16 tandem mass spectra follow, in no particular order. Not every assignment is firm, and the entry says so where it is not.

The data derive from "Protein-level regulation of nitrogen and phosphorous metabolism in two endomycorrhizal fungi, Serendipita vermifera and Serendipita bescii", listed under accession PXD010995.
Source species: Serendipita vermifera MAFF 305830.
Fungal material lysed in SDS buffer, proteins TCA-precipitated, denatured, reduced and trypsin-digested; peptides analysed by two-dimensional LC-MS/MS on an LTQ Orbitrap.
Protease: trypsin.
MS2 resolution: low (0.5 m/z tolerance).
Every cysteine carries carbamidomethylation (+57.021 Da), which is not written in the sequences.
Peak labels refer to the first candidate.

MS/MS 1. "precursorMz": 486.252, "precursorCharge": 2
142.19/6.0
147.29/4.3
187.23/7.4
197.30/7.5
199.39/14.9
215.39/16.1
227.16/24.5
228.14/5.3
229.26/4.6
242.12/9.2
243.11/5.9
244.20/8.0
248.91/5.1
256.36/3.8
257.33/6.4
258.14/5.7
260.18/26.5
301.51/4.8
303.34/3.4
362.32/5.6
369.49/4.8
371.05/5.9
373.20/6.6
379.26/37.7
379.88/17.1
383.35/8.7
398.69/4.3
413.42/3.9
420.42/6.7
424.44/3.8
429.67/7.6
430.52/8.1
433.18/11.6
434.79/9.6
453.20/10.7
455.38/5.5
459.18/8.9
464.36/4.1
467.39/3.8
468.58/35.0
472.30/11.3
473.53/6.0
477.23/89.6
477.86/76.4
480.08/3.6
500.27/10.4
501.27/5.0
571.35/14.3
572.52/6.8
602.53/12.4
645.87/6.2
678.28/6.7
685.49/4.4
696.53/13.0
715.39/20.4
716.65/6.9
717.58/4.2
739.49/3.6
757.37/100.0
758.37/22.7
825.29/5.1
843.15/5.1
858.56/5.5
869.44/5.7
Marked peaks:
y1 +K 147.29
y2 +P 244.20
y4 +NN 472.30
y6 +NE 715.39
b2 +QK 257.33
b4 +NE 500.27
y2-NH3 227.16
precursor-H2O^2+ 477.23
Leading candidate: QKNENNPK (0.55)

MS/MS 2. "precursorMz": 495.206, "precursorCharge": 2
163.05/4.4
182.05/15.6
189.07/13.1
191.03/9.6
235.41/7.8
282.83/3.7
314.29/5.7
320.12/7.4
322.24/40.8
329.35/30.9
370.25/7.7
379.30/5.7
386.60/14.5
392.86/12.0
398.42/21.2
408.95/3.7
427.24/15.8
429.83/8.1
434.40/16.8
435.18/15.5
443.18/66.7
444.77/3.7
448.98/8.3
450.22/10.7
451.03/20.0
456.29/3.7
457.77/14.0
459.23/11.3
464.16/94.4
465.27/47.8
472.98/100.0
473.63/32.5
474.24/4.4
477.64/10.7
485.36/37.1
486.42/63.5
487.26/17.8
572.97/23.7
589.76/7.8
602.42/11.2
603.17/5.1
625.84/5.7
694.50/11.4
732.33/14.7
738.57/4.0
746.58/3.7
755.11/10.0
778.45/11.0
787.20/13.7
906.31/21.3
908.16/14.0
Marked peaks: none
Leading candidate: not identified

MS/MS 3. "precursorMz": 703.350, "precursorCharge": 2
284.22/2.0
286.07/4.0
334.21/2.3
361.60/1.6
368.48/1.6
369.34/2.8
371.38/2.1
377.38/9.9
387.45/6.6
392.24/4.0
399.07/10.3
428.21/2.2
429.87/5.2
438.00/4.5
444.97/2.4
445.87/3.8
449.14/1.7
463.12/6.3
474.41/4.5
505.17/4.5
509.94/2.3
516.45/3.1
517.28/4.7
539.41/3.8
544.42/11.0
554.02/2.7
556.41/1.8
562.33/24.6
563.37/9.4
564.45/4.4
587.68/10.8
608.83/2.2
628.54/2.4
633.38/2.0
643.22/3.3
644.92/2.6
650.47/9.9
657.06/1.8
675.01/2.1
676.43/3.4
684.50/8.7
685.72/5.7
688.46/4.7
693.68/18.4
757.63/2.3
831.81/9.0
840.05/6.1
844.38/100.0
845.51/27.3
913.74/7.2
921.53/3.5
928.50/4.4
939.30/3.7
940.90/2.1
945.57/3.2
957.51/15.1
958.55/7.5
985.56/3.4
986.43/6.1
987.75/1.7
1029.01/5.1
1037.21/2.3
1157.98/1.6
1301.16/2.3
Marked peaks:
y5 517.28
y8 +PDD 844.38
y9 +L 957.51
b5 562.33
b5-H2O 544.42
b5 isotope 563.37
y8 isotope 845.51
y9 isotope 958.55
Leading candidate: YDVALPDDIATGR (0.75)

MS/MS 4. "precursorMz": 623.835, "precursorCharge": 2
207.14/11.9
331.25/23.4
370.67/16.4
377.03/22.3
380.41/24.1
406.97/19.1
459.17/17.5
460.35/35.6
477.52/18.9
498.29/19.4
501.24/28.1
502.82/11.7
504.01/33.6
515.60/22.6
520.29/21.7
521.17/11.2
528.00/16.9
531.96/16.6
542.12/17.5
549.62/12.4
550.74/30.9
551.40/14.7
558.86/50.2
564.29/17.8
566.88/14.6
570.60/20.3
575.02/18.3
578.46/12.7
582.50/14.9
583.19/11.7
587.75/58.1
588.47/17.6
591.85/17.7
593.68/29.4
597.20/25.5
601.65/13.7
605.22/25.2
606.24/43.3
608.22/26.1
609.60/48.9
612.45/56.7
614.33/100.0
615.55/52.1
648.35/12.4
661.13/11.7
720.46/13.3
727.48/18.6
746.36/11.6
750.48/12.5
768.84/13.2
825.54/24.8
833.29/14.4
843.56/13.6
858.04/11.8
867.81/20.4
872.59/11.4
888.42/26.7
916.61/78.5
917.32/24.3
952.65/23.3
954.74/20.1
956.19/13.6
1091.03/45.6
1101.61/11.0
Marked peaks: none
Leading candidate: unassigned

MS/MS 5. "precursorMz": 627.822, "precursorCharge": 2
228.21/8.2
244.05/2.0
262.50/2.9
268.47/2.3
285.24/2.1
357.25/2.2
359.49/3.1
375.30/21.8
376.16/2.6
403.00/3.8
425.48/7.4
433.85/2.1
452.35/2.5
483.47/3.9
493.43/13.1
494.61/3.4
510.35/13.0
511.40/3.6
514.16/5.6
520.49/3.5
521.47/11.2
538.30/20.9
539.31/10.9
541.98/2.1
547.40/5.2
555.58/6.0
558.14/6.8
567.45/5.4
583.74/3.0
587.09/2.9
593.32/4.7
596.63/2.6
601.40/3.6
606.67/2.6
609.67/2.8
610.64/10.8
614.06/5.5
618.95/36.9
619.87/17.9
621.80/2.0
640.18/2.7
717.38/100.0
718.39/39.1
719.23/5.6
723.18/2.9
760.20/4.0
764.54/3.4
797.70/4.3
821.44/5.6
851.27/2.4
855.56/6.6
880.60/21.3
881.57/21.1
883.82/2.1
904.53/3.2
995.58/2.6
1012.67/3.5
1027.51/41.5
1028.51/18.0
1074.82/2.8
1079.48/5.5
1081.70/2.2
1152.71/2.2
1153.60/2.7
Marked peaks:
y7 717.38
y8 +Y 880.60
y9 +F 1027.51
b2 +LN 228.21
b3 +F 375.30
b4 +Y 538.30
b9 995.58
b3-H2O 357.25
a4 510.35
precursor-H2O^2+ 618.95
b3 isotope 376.16
y7 isotope 718.39
y9 isotope 1028.51
Leading candidate: LNFYPSGSEIK (0.80)

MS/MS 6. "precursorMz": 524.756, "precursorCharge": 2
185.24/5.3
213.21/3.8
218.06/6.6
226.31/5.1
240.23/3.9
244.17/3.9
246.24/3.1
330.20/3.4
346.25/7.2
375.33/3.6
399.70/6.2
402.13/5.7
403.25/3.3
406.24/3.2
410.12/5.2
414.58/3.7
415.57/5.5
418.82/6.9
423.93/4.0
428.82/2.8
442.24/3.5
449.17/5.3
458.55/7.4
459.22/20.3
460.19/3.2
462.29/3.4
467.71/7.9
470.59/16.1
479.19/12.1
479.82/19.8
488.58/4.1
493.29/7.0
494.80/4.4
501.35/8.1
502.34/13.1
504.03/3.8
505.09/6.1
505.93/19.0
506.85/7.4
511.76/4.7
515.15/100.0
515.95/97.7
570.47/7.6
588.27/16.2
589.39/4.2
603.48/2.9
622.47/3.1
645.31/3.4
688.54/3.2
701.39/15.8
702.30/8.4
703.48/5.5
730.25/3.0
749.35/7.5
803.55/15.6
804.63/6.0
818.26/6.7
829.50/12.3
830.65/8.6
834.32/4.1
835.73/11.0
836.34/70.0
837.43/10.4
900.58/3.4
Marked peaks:
y2 +AR 246.24
y6 749.35
y7 +S 836.34
b2 +VL 213.21
b7 803.55
y7-H2O 818.26
a2 185.24
b7 isotope 804.63
y7 isotope 837.43
Leading candidate: VLSDQMEAR (0.65)

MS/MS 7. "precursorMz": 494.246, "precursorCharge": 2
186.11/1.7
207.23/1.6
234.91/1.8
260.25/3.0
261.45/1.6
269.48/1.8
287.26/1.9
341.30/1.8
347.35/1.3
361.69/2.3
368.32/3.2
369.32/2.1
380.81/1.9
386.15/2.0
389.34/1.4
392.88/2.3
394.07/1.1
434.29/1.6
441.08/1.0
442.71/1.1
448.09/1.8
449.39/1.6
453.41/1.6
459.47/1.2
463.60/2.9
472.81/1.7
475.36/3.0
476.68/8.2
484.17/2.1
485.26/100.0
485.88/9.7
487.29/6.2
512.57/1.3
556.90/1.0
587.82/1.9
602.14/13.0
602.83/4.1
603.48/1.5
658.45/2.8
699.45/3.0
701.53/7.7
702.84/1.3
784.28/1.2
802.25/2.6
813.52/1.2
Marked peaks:
y4 487.29
y5 +D 602.14
y6 +V 701.53
y7 +T 802.25
b7 699.45
y7-H2O^2+ 392.88
b4-H2O 368.32
b5-NH3 484.17
precursor-H2O^2+ 485.26
Leading candidate: ANTVDPTNR (0.90)
Molecular formula: C39H66N14O16 | Residues whose order the peaks leave open: A1-N2, P6-T7, N8-R9

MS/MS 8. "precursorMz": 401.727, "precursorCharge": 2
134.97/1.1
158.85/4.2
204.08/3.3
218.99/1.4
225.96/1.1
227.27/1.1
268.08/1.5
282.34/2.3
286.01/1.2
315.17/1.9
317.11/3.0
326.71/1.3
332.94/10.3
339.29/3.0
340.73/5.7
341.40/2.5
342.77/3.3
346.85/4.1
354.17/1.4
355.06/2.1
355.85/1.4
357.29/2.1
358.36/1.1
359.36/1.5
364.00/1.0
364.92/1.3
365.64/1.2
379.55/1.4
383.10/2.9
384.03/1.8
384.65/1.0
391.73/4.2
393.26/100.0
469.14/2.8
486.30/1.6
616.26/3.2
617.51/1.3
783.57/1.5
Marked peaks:
y2 +GK 204.08
y3 +L 317.11
y6 +GEI 616.26
b3-H2O 355.06
Leading candidate: WGEILGK (0.30)

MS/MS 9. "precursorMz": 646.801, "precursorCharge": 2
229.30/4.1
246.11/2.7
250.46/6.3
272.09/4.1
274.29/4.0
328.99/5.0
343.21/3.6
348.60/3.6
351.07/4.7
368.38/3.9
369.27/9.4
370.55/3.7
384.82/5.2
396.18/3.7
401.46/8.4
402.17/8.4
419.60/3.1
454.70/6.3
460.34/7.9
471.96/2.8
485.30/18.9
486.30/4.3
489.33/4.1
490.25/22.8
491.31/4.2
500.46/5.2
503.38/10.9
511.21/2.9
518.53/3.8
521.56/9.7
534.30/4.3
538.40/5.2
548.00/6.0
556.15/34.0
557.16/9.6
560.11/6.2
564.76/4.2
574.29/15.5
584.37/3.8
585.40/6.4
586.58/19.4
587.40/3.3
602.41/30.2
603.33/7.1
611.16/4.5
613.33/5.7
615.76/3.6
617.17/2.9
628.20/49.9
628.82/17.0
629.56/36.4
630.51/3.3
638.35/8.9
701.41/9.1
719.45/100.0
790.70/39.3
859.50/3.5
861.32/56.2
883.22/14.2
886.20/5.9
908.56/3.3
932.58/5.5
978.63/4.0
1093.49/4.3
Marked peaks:
y5 521.56
y7 +PT 719.45
y8 +A 790.70
y9 +A 861.32
b3 +SAD 274.29
b6 +SAA 503.38
b7 +A 574.29
b10 +PTS 859.50
y7-H2O 701.41
b4-H2O 343.21
b6-H2O 485.30
a3 246.11
b6-H2O isotope 486.30
Leading candidate: SADSAAAPTSTEGK (0.98)
Molecular formula: C51H85N15O24 | Residues whose order the peaks leave open: S1-D3, S4-A5, P8-T9, T11-K14

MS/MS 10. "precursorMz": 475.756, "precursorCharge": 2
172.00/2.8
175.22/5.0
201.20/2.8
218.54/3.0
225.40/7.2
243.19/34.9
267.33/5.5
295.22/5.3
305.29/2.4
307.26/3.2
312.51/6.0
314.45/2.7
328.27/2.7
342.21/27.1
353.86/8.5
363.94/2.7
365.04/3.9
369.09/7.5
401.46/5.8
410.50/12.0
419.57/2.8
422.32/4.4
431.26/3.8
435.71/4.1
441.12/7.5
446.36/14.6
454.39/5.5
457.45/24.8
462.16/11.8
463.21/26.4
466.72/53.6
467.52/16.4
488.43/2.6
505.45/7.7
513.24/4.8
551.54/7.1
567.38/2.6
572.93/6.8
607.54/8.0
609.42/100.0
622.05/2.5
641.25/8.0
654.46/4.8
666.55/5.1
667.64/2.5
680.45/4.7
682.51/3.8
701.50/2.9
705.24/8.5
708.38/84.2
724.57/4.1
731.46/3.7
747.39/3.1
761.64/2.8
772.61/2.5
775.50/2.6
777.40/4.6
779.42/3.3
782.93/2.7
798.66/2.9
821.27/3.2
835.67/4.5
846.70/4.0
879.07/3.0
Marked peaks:
y1 +R 175.22
y4 +GLT 446.36
y5 +Y 609.42
y6 +V 708.38
y7 +A 779.42
b3 +NGA 243.19
b4 +V 342.21
b5 +Y 505.45
precursor-H2O^2+ 466.72
Leading candidate: NGAVYGLTR (0.75)

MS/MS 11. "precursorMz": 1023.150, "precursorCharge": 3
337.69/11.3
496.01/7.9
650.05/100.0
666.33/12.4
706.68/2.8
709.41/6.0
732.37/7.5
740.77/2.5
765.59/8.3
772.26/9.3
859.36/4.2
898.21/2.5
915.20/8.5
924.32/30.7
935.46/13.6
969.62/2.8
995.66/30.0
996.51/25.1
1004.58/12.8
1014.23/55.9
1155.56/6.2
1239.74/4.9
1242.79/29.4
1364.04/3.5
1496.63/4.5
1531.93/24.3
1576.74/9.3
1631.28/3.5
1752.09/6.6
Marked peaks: none
Leading candidate: none found

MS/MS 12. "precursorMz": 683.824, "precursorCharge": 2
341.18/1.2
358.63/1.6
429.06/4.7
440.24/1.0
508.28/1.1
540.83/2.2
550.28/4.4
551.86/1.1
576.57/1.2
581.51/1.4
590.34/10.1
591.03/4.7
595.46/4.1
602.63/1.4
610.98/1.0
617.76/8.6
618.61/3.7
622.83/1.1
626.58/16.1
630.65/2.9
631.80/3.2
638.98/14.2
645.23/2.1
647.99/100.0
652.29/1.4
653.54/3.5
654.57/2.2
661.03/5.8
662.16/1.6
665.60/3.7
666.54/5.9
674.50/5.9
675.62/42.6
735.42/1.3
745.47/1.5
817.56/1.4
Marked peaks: none
Leading candidate: unassigned

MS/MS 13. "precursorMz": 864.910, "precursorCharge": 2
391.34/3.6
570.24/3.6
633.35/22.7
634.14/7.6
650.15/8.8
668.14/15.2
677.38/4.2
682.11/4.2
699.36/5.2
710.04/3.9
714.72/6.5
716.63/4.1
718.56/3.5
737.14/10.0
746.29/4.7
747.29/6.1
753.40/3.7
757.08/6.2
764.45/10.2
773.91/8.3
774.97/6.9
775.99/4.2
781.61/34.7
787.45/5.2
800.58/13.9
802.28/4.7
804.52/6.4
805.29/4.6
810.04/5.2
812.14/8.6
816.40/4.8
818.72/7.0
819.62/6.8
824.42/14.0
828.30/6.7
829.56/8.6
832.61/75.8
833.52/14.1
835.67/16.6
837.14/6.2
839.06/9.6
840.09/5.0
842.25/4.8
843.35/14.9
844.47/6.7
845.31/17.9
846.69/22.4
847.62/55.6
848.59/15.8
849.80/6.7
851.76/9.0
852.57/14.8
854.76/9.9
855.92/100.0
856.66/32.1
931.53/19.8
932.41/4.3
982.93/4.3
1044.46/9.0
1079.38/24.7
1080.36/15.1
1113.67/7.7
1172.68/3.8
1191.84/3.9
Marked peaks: none
Leading candidate: no reliable match

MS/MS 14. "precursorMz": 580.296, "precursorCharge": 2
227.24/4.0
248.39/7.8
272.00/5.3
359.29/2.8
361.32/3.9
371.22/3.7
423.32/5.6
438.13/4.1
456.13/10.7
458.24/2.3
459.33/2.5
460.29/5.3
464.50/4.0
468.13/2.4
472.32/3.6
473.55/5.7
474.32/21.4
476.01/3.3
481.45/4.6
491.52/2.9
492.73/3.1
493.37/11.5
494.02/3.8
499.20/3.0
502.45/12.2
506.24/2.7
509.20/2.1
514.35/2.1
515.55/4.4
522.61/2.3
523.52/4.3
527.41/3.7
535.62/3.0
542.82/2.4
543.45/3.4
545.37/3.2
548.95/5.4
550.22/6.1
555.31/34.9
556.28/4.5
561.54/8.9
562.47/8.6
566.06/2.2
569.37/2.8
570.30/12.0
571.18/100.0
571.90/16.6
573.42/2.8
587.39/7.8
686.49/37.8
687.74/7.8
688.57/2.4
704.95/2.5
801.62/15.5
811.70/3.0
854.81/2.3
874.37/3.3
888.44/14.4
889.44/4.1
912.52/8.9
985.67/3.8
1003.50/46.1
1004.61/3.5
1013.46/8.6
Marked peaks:
y2 +TK 248.39
y3 +I 361.32
y5 +PE 587.39
y6 +V 686.49
y7 +D 801.62
y8 +S 888.44
y9 +D 1003.50
y9^2+ 502.45
b4 359.29
b5 +D 474.32
b6 +V 573.42
b9 +PEI 912.52
b10 +T 1013.46
y4-H2O 472.32
y5-H2O 569.37
y5-NH3 570.30
y9-H2O^2+ 493.37
b5-H2O 456.13
b6-H2O 555.31
precursor-H2O^2+ 571.18
b6-H2O isotope 556.28
y8 isotope 889.44
y9 isotope 1004.61
Leading candidate: GVDSDVPEITK (0.99)
Molecular formula: C49H82N12O20 | Residues whose order the peaks leave open: G1-V2, P7-E8

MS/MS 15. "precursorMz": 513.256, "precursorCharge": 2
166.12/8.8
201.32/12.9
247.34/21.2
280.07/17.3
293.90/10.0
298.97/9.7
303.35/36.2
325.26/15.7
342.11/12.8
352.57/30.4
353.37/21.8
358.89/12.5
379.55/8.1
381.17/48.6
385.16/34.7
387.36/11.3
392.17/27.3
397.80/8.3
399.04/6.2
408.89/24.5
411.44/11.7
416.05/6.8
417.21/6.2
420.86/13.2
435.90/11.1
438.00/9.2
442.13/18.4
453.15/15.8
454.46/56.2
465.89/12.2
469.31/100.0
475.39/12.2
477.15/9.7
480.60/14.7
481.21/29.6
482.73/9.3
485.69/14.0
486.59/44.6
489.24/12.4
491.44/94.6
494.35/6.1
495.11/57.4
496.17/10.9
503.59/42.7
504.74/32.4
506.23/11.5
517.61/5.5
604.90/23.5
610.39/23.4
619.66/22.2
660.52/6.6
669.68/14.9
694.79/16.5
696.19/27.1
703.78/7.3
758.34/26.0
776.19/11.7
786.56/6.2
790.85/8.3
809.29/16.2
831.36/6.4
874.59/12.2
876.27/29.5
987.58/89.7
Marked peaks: none
Leading candidate: not identified

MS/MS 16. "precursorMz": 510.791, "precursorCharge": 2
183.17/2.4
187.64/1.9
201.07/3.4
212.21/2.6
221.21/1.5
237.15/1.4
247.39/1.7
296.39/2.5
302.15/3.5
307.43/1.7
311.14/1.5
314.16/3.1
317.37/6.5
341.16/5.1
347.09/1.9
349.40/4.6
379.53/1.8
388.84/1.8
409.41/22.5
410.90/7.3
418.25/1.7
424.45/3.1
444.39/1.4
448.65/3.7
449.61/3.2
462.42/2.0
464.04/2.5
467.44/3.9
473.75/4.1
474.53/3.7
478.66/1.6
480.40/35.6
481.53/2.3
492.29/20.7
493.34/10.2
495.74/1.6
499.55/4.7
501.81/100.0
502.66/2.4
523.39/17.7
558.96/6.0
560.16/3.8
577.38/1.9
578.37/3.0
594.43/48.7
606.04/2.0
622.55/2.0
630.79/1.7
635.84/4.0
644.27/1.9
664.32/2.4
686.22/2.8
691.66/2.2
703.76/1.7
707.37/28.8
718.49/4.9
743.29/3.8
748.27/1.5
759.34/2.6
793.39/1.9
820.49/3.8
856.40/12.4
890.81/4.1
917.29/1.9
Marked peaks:
y3 +GLK 317.37
y4 +Y 480.40
y5 +N 594.43
y6 +L 707.37
y7 +I 820.49
y7^2+ 410.90
b2 +EA 201.07
b3 +I 314.16
b2-H2O 183.17
b3-H2O 296.39
b4-H2O 409.41
b5-H2O 523.39
b8-H2O 856.40
precursor-H2O^2+ 501.81
y4 isotope 481.53
Leading candidate: EAILNYGLK (0.90)
Molecular formula: C47H77N11O14 | Residues whose order the peaks leave open: E1-A2, G7-K9